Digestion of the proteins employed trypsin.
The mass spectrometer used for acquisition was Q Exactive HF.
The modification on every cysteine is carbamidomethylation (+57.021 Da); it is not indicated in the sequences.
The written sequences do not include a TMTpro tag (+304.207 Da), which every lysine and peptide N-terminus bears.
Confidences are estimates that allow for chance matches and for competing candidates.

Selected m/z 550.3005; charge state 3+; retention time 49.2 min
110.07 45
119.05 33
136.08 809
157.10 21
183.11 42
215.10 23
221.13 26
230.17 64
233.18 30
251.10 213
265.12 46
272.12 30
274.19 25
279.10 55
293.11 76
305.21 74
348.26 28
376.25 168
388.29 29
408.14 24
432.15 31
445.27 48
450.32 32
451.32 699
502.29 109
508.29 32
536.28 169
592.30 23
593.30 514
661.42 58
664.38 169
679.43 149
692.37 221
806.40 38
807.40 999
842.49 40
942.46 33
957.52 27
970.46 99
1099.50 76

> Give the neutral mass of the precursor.
(m/z − 1.00728) × 3 = 1647.880 Da.

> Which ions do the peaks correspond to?
m/z 136.08: imm Y
m/z 157.10: int GV
m/z 215.10: int VD
m/z 251.10: int DY-CO
m/z 265.12: int YE-CO
m/z 272.12: int GVD
m/z 279.10: int DY
m/z 293.11: int YE
m/z 305.21: tag ion
m/z 348.26: a1
m/z 376.25: b1
m/z 408.14: int DYE
m/z 432.15: int CGVD
m/z 451.32: y1
m/z 508.29: a2
m/z 536.28: b2
m/z 593.30: b3
m/z 661.42: y3-H2O
m/z 664.38: a4
m/z 679.43: y3
m/z 692.37: b4
m/z 807.40: b5
m/z 842.49: y4
m/z 942.46: a6
m/z 957.52: y5
m/z 970.46: b6
m/z 1099.50: b7

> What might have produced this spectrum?
ACGVDYEVK
Probability correct: 99%
Next best: none